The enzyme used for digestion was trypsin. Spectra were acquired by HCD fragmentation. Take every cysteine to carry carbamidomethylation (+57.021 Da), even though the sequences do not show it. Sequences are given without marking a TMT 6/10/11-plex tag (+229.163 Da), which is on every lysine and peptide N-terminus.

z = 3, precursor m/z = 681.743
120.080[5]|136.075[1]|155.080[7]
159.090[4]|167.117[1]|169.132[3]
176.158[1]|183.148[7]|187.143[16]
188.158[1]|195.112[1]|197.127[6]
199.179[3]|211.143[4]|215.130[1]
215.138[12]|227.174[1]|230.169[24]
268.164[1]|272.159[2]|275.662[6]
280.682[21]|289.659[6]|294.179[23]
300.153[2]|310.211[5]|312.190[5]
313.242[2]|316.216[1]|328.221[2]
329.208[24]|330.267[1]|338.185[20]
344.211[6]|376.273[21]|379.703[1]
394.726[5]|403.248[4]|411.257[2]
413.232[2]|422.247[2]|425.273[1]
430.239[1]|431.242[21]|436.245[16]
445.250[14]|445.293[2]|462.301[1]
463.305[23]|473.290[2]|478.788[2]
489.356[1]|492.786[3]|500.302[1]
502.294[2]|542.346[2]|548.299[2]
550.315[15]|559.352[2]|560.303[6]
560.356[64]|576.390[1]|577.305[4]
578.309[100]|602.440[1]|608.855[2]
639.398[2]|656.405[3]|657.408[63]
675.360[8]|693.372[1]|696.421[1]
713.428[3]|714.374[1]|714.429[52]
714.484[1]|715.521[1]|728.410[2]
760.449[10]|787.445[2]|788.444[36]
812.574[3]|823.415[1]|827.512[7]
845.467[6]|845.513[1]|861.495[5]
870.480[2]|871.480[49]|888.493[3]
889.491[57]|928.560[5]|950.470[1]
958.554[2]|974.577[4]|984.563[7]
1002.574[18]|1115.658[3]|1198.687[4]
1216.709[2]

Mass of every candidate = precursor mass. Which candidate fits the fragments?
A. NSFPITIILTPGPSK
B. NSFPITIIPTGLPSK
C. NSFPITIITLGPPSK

C, namely NSFPITIITLGPPSK.

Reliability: near certain, 99%
Ion assignments: y1 376.273; y2 463.305; y3 560.356; y3++ 280.682; y4 657.408; y4++ 329.208; y5 714.429; y6 827.512; y7 928.560; b1 344.211; b2 431.242; b3 578.309; b4 675.360; b5 788.444; b6 889.491; b7 1002.574; b8 1115.658; b9 1216.709; y2-H2O 445.293; y3-H2O 542.346; y4-H2O 639.398; y5-H2O 696.421; b2-H2O 413.232; b3-H2O 560.303; b6-H2O 871.480; b7-H2O 984.563; b9-H2O 1198.687; a1 316.216; a2 403.248; a3 550.315; a5 760.449; a6 861.495; a7 974.577; internal GP 155.080; internal PP-CO 167.117; internal PI-CO 183.148; internal IT-CO 187.143; internal PP 195.112; internal IT-H2O 197.127; internal II-CO 199.179; internal PI 211.143; internal IT 215.138; internal II 227.174; internal LGP 268.164; internal TLG 272.159; internal PIT-H2O 294.179; internal ITI-H2O 310.211; internal PIT 312.190; internal ITI 328.221; internal PITI 425.273; imm. F 120.080; cleaved tag 230.169